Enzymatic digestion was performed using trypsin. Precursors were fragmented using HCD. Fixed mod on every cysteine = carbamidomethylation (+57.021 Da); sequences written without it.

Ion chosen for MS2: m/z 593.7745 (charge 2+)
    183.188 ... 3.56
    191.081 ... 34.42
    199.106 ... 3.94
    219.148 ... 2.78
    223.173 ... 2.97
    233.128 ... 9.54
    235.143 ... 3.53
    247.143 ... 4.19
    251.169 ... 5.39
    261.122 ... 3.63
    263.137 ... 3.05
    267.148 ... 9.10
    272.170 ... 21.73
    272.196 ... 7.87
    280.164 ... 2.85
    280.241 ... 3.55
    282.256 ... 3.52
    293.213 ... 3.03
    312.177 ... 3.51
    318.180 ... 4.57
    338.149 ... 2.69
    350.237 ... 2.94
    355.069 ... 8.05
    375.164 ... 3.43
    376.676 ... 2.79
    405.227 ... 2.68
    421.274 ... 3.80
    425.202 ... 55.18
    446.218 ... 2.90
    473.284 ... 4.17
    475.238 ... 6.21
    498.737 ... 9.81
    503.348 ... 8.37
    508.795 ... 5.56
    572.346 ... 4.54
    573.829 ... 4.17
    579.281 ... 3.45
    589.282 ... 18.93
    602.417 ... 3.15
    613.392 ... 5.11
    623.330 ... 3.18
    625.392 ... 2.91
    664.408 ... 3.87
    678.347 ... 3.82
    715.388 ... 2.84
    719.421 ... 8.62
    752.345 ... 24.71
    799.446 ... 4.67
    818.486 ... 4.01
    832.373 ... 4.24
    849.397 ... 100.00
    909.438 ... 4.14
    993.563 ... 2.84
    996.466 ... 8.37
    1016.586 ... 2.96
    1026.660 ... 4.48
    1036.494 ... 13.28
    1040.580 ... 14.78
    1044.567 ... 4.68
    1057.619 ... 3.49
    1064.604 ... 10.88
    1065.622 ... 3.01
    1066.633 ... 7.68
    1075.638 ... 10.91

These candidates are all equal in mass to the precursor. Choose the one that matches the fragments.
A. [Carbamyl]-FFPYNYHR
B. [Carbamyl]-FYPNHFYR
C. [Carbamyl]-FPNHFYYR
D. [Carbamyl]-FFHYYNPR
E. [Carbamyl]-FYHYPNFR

A = [Carbamyl]-FFPYNYHR.

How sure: confident
What each peak is:
| m/z | ion |
|---|---|
| 191.081 | b1 |
| 233.128 | internal PY-CO |
| 261.122 | internal PY |
| 312.177 | y2 |
| 338.149 | b2 |
| 375.164 | internal PYN |
| 376.676 | y5++ |
| 425.202 | y6++ |
| 475.238 | y3 |
| 498.737 | y7++ |
| 589.282 | y4 |
| 752.345 | y5 |
| 832.373 | y6-NH3 |
| 849.397 | y6 |
| 996.466 | y7 |